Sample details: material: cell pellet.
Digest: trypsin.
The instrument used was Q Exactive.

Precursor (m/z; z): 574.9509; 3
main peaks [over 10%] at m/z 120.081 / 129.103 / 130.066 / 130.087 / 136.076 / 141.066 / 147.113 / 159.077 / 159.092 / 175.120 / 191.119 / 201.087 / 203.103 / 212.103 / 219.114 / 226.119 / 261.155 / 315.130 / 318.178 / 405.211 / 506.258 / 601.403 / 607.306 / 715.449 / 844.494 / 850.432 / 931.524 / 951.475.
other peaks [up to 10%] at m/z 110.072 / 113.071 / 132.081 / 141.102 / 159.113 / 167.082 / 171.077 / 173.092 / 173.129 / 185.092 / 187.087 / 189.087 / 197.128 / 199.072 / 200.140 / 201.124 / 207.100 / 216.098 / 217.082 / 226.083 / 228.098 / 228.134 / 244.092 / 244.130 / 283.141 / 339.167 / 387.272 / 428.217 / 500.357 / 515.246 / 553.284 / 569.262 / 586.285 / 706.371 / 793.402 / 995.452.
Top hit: ASAENLWTGSVTTSGNK (prob. 0.99)
Molecular formula: C72H115N21O28; Monoisotopic mass: 1721.8220 Da; Precursor mass error: +5.1 ppm; Intensity explained: 41%; Bond coverage: 12 of 16; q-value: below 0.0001; Source protein: OmpA-like domain-containing protein (HMPREF9195_00885, A0AA87NSX2); Protein positions: 935-951; Observed mass: 1721.831 Da
Fragment ions:
147.113 y1
261.155 y2
318.178 y3
405.211 y4
506.258 y5
607.306 y6
706.371 y7
793.402 y8
850.432 y9
951.475 y10
159.077 b2
586.285 b6
129.103 y1-18
130.087 y1-17
244.130 y2-17
141.066 b2-18
212.103 b3-18
315.130 internal AEN
428.217 internal AENL
159.092 imm W
Another precursor seems to contribute: AFSENTILVR, 2+, precursor 575.32. Ions: y1 175.120, b2 219.114, y3 387.272, y4 500.357, y5 601.403, y6 715.449, y7 844.494, y8 931.524